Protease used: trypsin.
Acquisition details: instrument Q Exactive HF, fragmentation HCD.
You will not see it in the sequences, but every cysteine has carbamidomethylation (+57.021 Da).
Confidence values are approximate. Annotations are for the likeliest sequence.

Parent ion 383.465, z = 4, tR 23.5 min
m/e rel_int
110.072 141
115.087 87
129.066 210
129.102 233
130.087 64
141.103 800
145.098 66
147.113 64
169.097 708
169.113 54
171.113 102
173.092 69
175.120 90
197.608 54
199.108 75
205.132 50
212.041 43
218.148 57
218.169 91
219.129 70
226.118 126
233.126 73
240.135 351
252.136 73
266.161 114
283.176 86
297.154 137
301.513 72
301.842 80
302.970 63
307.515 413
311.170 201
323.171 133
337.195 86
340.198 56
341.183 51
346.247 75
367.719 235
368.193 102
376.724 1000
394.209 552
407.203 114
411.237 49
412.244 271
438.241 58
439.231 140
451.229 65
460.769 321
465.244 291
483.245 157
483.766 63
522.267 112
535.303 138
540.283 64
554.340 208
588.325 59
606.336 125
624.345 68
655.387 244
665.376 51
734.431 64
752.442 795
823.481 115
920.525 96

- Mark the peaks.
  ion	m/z
Imm-H	110.07
b2	129.07
y1-H2O	129.10
y1-NH3	130.09
internal-AP-CO	141.10
internal-AT-CO	145.10
y1	147.11
internal-AP	169.10
internal-PT-CO	171.11
internal-AT	173.09
internal-PT	199.11
y2	218.15
b3	226.12
internal-APA	240.14
internal-HK	266.16
b4	297.15
y9³⁺	307.52
internal-APAA	311.17
a5	340.20
internal-ATAP	341.18
y3	346.25
y7-H2O²⁺	367.72
b5	368.19
y7²⁺	376.72
internal-PTAH	407.20
a6	411.24
y8²⁺	412.24
b6	439.23
y9²⁺	460.77
b7-H2O	522.27
internal-PTAHK	535.30
b7	540.28
y5	554.34
internal-PTAHKA	606.34
y6	655.39
y7-H2O	734.43
y7	752.44
y8	823.48
y9	920.53

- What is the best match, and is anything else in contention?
  1. GAPAAATAPAPTAHKAK - 0.99

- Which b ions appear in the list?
  b2, b3, b4, b5, b6 and b7.

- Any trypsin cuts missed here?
  Yes, 1: after K15.